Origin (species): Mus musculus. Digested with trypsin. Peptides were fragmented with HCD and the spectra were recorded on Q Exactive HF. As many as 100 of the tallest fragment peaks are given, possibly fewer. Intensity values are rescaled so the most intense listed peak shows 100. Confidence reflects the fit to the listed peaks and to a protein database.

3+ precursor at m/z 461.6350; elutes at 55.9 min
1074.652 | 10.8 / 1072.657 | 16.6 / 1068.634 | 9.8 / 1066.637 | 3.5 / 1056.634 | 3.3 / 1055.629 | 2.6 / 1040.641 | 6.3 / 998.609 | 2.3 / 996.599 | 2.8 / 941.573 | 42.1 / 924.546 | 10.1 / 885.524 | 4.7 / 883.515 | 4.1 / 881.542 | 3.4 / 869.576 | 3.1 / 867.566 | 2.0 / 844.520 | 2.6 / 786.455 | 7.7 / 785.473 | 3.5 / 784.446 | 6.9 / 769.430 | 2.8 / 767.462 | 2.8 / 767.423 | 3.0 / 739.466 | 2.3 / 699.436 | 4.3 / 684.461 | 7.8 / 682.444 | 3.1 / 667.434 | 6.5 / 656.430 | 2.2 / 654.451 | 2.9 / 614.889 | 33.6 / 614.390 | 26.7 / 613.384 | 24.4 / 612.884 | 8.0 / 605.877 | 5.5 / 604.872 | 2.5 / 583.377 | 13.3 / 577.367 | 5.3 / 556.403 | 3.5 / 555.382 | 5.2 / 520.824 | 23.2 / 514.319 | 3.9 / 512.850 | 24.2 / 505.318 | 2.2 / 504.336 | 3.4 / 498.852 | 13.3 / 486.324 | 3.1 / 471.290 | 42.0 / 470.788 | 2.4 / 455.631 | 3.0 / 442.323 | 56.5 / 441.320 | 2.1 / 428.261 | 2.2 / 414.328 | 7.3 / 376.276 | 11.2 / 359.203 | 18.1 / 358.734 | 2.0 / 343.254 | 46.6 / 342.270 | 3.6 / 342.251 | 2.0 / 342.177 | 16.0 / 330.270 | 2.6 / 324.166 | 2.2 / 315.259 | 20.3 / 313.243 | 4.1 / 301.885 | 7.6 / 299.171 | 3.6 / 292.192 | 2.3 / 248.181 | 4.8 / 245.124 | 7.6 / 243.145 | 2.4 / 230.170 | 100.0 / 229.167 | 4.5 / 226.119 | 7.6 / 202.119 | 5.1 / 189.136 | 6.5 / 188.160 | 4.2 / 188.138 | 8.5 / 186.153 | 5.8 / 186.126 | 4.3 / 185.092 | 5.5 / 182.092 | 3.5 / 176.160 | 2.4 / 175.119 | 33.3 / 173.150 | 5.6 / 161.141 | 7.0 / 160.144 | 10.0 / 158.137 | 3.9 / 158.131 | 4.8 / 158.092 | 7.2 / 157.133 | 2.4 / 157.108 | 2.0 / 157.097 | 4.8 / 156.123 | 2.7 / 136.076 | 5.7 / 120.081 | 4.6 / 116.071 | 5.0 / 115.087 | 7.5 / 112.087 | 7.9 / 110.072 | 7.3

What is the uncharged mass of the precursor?
Using (m/z − 1.00728) × 3, the mass is 1381.883 Da.

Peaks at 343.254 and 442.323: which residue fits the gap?
Subtraction gives 99.069, which matches the residue mass of valine (V) (99.068).

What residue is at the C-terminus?
Residue: arginine (R).

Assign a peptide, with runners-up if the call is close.
(tmt)-IVPQK(tmt)PSR
Conf.: very strong, 99%

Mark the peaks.
imm. R-NH3 (112.09) | internal-PS-CO (157.10) | y1-H2O (157.11) | y1-NH3 (158.09) | y1 (175.12) | internal-PS (185.09) | internal-PQ (226.12) | intact tag (230.17) | y2-NH3 (245.12) | a1 (315.26) | y3-NH3 (342.18) | b1 (343.25) | y4²⁺ (358.73) | y3 (359.20) | a2 (414.33) | b2 (442.32) | parent-H2O³⁺ (455.63) | y6²⁺ (471.29) | internal-QK(tmt) (486.32) | b5-NH3²⁺ (504.34) | b5²⁺ (512.85) | y7²⁺ (520.82) | internal-PQK(tmt) (583.38) | b4 (667.43) | internal-VPQK(tmt) (682.44) | y4-NH3 (699.44) | internal-PQK(tmt)PS (767.46) | y5 (844.52) | y6-NH3 (924.55) | y6 (941.57) | y7 (1040.64)

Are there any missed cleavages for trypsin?
None present.